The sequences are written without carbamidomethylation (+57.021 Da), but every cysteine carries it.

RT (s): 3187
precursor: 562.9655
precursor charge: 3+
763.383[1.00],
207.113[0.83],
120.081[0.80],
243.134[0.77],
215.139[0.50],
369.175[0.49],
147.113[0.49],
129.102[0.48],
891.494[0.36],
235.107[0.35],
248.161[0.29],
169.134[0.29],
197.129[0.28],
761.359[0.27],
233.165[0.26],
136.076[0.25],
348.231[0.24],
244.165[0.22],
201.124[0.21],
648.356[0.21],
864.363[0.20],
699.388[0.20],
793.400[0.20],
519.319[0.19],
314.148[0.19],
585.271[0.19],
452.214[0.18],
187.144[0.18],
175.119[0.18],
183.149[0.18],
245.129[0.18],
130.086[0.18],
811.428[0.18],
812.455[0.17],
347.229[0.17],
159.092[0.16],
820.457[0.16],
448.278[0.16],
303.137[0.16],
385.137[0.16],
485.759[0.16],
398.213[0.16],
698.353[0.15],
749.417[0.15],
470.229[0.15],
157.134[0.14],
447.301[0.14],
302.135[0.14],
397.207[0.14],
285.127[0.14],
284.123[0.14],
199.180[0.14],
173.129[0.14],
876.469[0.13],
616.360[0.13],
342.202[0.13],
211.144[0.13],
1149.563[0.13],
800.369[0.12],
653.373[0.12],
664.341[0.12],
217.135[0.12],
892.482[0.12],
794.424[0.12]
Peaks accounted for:
ion	m/z
y1-H2O	129.102
y1-NH3	130.086
y1	147.113
a2	215.139
b2	243.134
y2	248.161
b3	342.202
PVGD internal	369.175
y4	448.278
y5	519.319
y6	648.356
y13-H2O^2	664.341
y7	763.383
b8	811.428
y8	876.469
y11	1149.563
Putative IDs:
#1 LEVPVGDTIDEASITK, 99%
Mods: none
Chemical formula: C73H123N17O28
Theoretical neutral mass: 1685.8723 Da
Error: +1.4 ppm
Bonds covered: 10 of 15
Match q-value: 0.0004
Observed mass: 1685.875 Da
Order taken from the database: L1-E2, P4-V5, G6-T8, S13-I14

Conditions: Sample: Psylliodes chrysocephalus. Experimental condition: material: whole body, adult females (pool of 4). Digestion: trypsin. The instrument was Q Exactive, and the fragmentation method was HCD.